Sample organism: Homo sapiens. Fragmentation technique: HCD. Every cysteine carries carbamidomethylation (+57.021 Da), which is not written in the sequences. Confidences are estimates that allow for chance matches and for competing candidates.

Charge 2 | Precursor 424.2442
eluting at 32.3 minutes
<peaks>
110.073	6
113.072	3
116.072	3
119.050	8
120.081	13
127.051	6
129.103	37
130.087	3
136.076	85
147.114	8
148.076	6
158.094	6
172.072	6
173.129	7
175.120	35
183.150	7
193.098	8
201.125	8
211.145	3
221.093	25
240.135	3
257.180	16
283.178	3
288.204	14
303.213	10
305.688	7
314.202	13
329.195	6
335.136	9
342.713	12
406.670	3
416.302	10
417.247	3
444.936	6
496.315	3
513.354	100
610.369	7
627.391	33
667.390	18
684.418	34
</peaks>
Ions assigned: 136.076 -> imm Y, 158.094 -> y1-NH3+, 172.072 -> internal GN, 175.120 -> y1+, 183.150 -> internal PI-CO, 193.098 -> a2+, 211.145 -> internal PI, 221.093 -> b2+, 257.180 -> y4++, 303.213 -> y2+, 305.688 -> y5-NH3++, 314.202 -> y5++, 335.136 -> b3+, 342.713 -> y6++, 416.302 -> y3+, 513.354 -> y4+, 610.369 -> y5-NH3+, 627.391 -> y5+, 667.390 -> y6-NH3+, 684.418 -> y6+
Sequences that fit: {"YGNPIKR": 0.99}
Elemental formula: C38H62N12O10
Matched intensity: 75%
Cleavages seen: 6 of 6
Protein match: Metalloproteinase inhibitor 2 (TIMP2, P16035)
Protein positions: 62-68
Organism: Homo sapiens
Precursor neutral mass: 846.474 Da